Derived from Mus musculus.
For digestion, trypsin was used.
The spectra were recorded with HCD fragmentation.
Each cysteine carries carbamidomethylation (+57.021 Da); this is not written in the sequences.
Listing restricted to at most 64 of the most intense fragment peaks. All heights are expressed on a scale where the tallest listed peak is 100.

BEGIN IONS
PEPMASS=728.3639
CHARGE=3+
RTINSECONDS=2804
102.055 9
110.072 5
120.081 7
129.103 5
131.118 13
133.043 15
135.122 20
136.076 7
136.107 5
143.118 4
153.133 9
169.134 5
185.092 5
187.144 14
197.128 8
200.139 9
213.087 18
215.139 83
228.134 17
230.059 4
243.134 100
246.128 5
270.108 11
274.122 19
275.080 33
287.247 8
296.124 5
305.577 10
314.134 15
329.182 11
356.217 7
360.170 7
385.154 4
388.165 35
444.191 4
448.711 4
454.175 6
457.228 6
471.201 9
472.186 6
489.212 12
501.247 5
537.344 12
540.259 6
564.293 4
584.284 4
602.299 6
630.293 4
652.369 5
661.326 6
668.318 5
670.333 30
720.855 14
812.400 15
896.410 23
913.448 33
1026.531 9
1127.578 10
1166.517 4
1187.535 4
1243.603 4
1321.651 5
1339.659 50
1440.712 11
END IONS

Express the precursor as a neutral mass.
Applying (m/z − 1.00728) × 3 yields 2182.070 Da.

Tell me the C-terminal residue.
Lysine, i.e. K.

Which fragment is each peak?
ion	m/z
y1	153.13
y2	287.25
y4	537.34
y5	652.37
y6	812.40
y7	913.45
y7 2+	457.23
y8	1026.53
y9	1127.58
y9 2+	564.29
y11	1339.66
y11 2+	670.33
y12	1440.71
y12 2+	720.86
b2	243.13
b3	356.22
b5	630.29
y1-H2O	135.12
y1-NH3	136.11
y7-NH3 2+	448.71
y11-H2O	1321.65
y11-H2O 2+	661.33
a2	215.14
a5	602.30
internal-PD-CO	185.09
internal-NL-CO	200.14
internal-PD	213.09
internal-NL	228.13
internal-IC-CO	246.13
internal-IC	274.12
internal-CN	275.08
internal-TPD-H2O	296.12
internal-TPD	314.13
internal-NLT	329.18
internal-ICN	388.17
internal-CNLT	489.21
internal-ICNL	501.25
imm. E	102.06
imm. C(cam)	133.04
imm. Y	136.08

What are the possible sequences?
LEICNLTPDTLTCDSYK[+6.0201]K[+6.0201]
Reliability: near certain, 99%